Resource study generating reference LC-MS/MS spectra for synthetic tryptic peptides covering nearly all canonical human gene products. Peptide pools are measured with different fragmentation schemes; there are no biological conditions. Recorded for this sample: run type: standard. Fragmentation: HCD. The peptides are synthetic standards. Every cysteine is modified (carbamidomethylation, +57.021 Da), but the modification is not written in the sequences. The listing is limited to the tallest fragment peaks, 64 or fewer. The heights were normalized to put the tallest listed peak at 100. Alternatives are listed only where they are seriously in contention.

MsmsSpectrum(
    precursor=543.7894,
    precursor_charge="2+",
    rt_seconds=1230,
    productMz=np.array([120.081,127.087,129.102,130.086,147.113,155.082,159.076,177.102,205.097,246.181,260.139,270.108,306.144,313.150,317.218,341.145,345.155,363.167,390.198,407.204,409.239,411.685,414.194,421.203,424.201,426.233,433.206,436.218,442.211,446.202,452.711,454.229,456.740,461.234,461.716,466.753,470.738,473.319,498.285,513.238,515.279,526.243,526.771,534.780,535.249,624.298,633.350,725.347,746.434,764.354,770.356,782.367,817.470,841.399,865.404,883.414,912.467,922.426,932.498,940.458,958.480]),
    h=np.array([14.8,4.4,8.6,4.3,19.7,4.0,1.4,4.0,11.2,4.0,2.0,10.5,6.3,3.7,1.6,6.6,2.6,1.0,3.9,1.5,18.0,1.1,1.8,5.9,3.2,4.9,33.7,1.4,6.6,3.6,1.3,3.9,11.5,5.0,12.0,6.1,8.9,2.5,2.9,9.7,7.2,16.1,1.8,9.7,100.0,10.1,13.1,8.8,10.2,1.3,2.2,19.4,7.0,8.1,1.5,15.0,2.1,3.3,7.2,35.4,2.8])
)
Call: GPDALCRAVK, secure
Elemental formula: C45H79N15O14S | Intensity explained: 41% | Measured neutral mass: 1085.564 Da | Stretches of unproven order: none
Assigned peaks: y1 at 147.113, y2 at 246.181, y3 at 317.218, y4 at 473.319, y5 at 633.350, y6 at 746.434, y7 at 817.470, y7(2+) at 409.239, y8 at 932.498, y8(2+) at 466.753, y9(2+) at 515.279, b2 at 155.082, b3 at 270.108, b4 at 341.145, b5 at 454.229, b7 at 770.356, b8 at 841.399, b8(2+) at 421.203, b9 at 940.458, b9(2+) at 470.738, y1-H2O at 129.102, y1-NH3 at 130.086, b5-H2O at 436.218, a2 at 127.087, a4 at 313.150, a5 at 426.233, a9 at 912.467, p-H2O(2+) at 534.780